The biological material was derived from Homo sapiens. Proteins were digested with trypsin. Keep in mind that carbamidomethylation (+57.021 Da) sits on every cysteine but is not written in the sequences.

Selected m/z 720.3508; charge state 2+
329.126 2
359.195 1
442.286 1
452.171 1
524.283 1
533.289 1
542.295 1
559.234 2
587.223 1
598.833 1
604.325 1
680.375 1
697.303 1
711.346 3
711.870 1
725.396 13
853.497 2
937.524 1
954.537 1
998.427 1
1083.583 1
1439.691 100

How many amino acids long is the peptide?
Its length is 12 residues.

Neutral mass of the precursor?
1438.687 Da, i.e. (m/z − 1.00728) × 2.

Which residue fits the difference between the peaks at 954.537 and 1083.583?
Here the gap is 129.046, a match for glutamate (E) with its residue mass of 129.043.

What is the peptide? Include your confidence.
Y[Phospho]LETKPADLGPR [secure, 99%]

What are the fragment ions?
y(7) (725.396), y(8) (853.497), y(9) (954.537), y(10) (1083.583), y(10)^2 (542.295), y(11)^2 (598.833), b(8) (998.427), y(10)-H2O^2 (533.289), b(5)-H2O (697.303), a(2) (329.126), precursor-H2O^2 (711.346), precursor (1439.691), int(ETK) (359.195)

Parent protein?
tRNA-dihydrouridine(47) synthase [NAD(P)(+)]-like (DUS3L, Q96G46), residues 150 to 161.

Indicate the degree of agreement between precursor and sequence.
The mass error is +0.9 ppm, as the calculated m/z is 720.3501.